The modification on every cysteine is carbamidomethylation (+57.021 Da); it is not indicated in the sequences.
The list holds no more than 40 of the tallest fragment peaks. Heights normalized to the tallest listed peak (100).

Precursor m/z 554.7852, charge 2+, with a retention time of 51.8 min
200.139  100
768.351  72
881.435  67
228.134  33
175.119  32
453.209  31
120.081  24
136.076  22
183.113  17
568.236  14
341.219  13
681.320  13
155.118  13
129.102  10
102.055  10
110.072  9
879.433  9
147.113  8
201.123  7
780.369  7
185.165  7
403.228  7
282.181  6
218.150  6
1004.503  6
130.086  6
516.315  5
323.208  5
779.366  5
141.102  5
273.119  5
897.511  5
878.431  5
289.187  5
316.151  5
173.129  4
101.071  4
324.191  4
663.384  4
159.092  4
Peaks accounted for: 175.12 (y1 +R); 453.21 (y3 +YD); 568.24 (y4 +D); 681.32 (y5 +I); 768.35 (y6 +S); 881.44 (y7 +L); 228.13 (b2 +NL); 341.22 (b3 +L); 273.12 (y2-NH3); 323.21 (b3-H2O); 324.19 (b3-NH3); 200.14 (a2); 173.13 (int. LS-CO); 183.11 (int. LS-H2O); 201.12 (int. LS); 316.15 (int. SID); 136.08 (immonium Y)
Candidates: {"NLLSIDYDR": "99%"}
Modifications: none
Theoretical neutral mass: 1107.5560 Da
Mass error: -0.2 ppm
Bonds covered: 6 of 8
Stretches of unproven order: N1-L2, Y7-D8
Likely also present: LGEHNIDVLEGNEQFINAAK (4+, m/z 553.53): 147.11 (y1); 218.15 (y2); 289.19 (y3); 403.23 (y4); 516.32 (y5); 663.38 (y6); 779.37 (b7); 878.43 (b8)

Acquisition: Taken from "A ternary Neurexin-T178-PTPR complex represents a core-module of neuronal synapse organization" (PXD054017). Organisms in this study: Mus musculus and Rattus norvegicus. Protein digestion was performed with trypsin.